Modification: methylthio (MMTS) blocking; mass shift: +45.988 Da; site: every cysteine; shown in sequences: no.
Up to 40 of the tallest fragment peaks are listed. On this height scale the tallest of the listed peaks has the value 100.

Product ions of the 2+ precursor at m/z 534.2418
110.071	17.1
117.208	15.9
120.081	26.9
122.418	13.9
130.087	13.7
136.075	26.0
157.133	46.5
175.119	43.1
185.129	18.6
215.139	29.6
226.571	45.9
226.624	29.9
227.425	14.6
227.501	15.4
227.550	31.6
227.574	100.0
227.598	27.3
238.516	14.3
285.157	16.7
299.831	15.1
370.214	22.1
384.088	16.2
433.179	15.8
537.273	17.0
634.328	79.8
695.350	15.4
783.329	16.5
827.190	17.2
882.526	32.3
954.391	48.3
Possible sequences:
* IGNCPFSQR (99%)
Molecular formula: C44H70N14O13S2 | Calculated mass: 1066.4688 Da | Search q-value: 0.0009 | Order taken from the database: G2-N3, F6-Q8
Explained peaks: 175.119 y1 | 537.273 y4 | 634.328 y5 | 783.329 y6 | 954.391 y8 | 285.157 b3 | 120.081 immonium F

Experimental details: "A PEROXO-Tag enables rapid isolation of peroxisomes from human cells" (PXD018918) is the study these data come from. Taxonomy: Homo sapiens. S-Trap digestion with trypsin; pooled whole-cell or IP peptides fractionated by basic reversed-phase HPLC; nano-LC on C18 with Q Exactive HF-X, top-20 data-dependent acquisition for spectral libraries. Experimental condition: strain: HEK293T; material: whole-cell lysate; extract: none (whole-cell digest); pool: Control-PEROXO and HA-PEROXO cells combined, high pH fractionated. Protease for the digest: trypsin. The instrument in this experiment was Q Exactive HF-X.